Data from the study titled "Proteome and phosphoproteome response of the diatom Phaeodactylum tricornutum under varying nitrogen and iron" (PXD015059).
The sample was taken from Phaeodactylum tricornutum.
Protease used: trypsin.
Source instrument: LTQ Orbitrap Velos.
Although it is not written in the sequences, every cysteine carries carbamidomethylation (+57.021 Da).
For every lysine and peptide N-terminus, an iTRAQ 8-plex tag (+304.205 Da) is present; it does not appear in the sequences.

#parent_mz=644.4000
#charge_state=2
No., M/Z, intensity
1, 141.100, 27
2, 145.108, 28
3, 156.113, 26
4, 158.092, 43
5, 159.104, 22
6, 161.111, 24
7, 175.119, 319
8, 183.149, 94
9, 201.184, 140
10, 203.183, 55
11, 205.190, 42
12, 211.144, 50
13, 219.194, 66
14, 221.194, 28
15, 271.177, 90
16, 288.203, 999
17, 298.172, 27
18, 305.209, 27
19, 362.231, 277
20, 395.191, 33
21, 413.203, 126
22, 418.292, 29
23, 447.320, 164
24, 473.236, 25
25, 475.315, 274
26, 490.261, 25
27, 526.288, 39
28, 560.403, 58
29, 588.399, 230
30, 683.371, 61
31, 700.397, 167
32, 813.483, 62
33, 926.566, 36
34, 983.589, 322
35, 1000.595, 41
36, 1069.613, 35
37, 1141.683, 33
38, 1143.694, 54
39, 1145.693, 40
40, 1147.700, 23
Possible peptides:
#1 GLLPISDIR [99%]
PTMs: only the fixed ones
Molecular formula: C51[13C]7H102N15[15N]O16
Precursor mass error: -0.8 ppm
Bond coverage: 6 of 8
Peak assignments:
- y1, 175.119
- y2, 288.203
- y4, 490.261
- y6, 700.397
- y7, 813.483
- y8, 926.566
- b1, 362.231
- b2, 475.315
- b3, 588.399
- b7, 1000.595
- y1-NH3, 158.092
- y2-NH3, 271.177
- y4-NH3, 473.236
- y6-NH3, 683.371
- a2, 447.320
- a3, 560.403
- LP-CO internal, 183.149
- LP internal, 211.144
- PISD internal, 413.203
- PISDI internal, 526.288